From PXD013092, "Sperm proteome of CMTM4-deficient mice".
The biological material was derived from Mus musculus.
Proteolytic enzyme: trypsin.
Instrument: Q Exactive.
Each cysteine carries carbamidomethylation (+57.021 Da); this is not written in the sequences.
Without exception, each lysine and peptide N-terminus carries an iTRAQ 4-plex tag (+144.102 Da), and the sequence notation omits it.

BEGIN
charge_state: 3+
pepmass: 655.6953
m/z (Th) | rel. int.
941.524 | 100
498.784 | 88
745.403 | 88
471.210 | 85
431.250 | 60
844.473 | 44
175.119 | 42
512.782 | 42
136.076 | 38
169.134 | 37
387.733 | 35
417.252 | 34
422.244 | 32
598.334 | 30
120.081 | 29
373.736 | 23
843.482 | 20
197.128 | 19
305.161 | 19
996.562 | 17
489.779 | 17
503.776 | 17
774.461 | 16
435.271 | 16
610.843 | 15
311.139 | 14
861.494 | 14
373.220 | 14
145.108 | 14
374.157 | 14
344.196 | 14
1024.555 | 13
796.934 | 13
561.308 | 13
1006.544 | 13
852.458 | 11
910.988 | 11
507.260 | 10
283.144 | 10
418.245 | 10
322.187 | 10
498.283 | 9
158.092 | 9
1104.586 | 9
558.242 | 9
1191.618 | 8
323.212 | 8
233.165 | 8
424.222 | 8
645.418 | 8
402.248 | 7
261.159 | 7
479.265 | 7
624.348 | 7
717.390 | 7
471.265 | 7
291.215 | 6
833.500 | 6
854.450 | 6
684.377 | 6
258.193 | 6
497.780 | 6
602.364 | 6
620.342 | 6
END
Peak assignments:
ion	m/z
y(1)	175.119
y(2)	322.187
y(3)	435.271
y(4)	598.334
y(5)	745.403
y(6)	844.473
y(7)	941.524
y(7)++	471.265
y(8)	1104.586
y(9)	1191.618
y(11)++	796.934
y(12)++	854.450
b(1)	258.193
b(2)	373.220
b(3)	645.418
b(3)++	323.212
b(4)	774.461
b(4)++	387.733
b(5)	861.494
b(5)++	431.250
b(6)	1024.555
b(6)++	512.782
b(7)++	561.308
b(8)++	610.843
b(9)++	684.377
y(1)-NH3	158.092
y(2)-NH3	305.161
y(3)-NH3	418.245
b(5)-H2O	843.482
b(5)-H2O++	422.244
b(6)-H2O	1006.544
b(6)-H2O++	503.776
a(5)	833.500
a(6)	996.562
int. PV-CO	169.134
int. PV	197.128
int. LF-CO	233.165
int. LF	261.159
int. FY-CO	283.144
int. FY	311.139
int. PVF	344.196
int. KE	402.248
int. FYL	424.222
int. YPVF	507.260
int. PVFYL	620.342
imm F	120.081
imm Y	136.076
tag ion	145.108
Candidate peptides:
1) LDKESYPVFYLFR: 0.99
Molecular formula: C90[13C]6H141N19[15N]2O23 | Share of listed intensity explained: 74% | Protein match: Endoplasmic reticulum resident protein 29 (Erp29, P57759) | Location: 112-124 | Residues the ladder does not order: none